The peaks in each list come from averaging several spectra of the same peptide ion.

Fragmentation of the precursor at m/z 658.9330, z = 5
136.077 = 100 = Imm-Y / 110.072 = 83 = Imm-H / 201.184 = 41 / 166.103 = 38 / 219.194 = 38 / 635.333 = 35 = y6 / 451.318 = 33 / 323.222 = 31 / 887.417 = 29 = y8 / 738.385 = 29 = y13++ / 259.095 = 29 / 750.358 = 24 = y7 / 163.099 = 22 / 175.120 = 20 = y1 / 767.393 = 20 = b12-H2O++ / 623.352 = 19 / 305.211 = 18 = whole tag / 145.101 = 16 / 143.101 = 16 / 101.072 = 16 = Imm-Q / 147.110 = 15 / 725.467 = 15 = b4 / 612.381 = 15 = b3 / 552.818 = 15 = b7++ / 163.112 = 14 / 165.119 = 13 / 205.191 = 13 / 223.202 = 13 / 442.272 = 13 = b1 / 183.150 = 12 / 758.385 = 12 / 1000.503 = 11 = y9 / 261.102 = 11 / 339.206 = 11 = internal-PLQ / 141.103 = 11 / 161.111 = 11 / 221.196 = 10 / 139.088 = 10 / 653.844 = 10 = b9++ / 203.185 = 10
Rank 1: [iTRAQ8plex]-HAVIHNQSN[Deamidated]GSTYTPLQHIHN[Deamidated]GQGAFR
P(correct): 85%
Molecular formula: C136[13C]7H216N45[15N]O44
Share of listed intensity explained: 51%
Residues the ladder does not order: A2-V3, H5-Q7, S8-N9, G10-T14, P15-H18, G22-F26

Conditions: Sampled organism(s): Escherichia coli. Fragmentation used: HCD.